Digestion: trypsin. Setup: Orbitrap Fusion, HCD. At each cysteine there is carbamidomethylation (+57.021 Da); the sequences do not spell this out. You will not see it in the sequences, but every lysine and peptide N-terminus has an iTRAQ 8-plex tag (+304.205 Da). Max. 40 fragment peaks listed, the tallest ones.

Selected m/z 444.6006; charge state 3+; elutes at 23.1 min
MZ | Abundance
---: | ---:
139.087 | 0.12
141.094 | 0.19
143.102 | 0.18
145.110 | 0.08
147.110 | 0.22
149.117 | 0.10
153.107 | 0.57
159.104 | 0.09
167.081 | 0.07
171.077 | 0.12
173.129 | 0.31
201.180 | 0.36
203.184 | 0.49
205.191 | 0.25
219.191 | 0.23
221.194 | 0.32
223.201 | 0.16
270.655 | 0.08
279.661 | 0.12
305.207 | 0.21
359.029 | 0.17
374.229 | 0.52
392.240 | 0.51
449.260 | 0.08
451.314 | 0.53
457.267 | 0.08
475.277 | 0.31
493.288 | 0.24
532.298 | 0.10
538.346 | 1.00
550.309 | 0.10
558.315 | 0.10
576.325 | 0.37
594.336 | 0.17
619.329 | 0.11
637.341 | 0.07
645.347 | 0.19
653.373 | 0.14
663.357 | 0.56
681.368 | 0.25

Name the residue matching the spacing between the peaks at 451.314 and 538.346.
The residue matching the gap of 87.032 is serine (S), residue mass 87.032.

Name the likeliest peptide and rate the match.
STTSISK [high]

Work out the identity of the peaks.
b1+ 392.240
y1+ 451.314
b2-H2O+ 475.277
b2+ 493.288
y2+ 538.346
b3-H2O+ 576.325
b3+ 594.336
a4+ 653.373
b4-H2O+ 663.357
b4+ 681.368

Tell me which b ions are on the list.
b1, b2, b3 and b4.

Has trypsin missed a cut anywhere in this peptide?
No, none.